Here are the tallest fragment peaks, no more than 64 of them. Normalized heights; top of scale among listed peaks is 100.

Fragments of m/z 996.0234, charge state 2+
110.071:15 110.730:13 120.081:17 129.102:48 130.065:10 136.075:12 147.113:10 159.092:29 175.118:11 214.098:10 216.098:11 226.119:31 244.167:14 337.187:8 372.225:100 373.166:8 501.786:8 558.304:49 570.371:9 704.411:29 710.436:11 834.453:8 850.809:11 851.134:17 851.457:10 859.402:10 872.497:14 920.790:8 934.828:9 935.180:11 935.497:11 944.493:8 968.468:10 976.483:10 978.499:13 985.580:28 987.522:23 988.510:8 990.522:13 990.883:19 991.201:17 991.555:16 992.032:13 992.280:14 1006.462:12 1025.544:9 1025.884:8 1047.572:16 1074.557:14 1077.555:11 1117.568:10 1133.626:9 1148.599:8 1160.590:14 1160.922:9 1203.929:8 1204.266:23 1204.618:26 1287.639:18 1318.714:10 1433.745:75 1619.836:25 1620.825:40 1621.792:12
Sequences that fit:
- RVYATLPAIFGEDWPQK (prob. 99%)
Chemical formula: C94H139N23O25
Intensity explained: 47%
Bonds covered: 8 of 16
Protein: GreA/GreB family elongation factor (Amuc_0531, B2UNZ9)
Species: Akkermansia muciniphila
Observed mass: 1990.032 Da
Order not shown by the fragments: R1-L6, P7-A8, G11-E12, P15-Q16
Marked peaks:
120.08 → imm F
129.10 → y1-H2O
136.08 → imm Y
147.11 → y1
159.09 → imm W
226.12 → internal PQ
372.23 → y3
558.30 → y4
704.41 → b6
859.40 → y7
872.50 → b8
985.58 → b9
1006.46 → y8
1287.64 → y11
1318.71 → b12
1433.75 → b13
1619.84 → b14

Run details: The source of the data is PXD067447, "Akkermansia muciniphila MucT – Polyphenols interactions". The sample was obtained from Akkermansia muciniphila ATCC BAA-835. Recorded for this sample: strain: MucT (ATCC BAA-835); material: cells; medium: basal medium; treatment: vehicle control; time: 21 h. enzyme=trypsin. Mass spectrometer Orbitrap Exploris 480, fragmentation HCD.